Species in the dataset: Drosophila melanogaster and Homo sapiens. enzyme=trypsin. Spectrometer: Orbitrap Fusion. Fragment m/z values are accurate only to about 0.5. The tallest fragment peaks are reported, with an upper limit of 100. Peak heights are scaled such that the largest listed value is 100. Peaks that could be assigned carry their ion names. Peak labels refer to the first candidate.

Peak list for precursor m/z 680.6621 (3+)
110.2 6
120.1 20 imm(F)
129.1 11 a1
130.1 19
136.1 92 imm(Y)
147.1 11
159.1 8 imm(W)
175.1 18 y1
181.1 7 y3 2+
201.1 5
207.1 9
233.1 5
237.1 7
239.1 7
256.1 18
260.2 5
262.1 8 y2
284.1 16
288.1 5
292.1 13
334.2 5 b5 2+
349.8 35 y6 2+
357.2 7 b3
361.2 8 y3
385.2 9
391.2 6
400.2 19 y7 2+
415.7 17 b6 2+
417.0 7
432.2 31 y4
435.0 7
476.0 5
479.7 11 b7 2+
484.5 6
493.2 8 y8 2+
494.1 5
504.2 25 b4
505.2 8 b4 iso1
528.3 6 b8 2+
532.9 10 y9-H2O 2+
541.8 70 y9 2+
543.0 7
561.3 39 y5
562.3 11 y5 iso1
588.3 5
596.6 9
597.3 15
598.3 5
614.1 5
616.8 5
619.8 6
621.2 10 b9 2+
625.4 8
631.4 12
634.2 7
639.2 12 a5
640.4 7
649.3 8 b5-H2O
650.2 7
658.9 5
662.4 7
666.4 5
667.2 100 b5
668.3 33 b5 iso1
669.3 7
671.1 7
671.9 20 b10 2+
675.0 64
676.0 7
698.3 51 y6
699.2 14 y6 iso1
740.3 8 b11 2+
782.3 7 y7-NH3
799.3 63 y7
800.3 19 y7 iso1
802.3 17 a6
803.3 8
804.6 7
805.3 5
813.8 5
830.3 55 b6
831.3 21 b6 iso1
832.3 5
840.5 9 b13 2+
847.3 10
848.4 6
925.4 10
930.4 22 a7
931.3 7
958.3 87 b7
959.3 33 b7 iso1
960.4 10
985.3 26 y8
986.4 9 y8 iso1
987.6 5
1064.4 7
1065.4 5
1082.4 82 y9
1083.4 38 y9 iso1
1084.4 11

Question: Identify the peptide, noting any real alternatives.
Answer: RAEFYYQPWTHEAVSR (high)

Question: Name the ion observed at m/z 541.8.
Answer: The peak at m/z 541.8 comes from y9 2+, that is, the last 9 residues (PWTHEAVSR), charge 2+.

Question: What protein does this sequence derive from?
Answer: Brahma-associated protein of 60 kDa (Bap60, Q9VYG2, Drosophila melanogaster), residues 478 to 493.

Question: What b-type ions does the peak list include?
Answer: b3, b4, b5, b6, b7, b8, b9, b10, b11 and b13.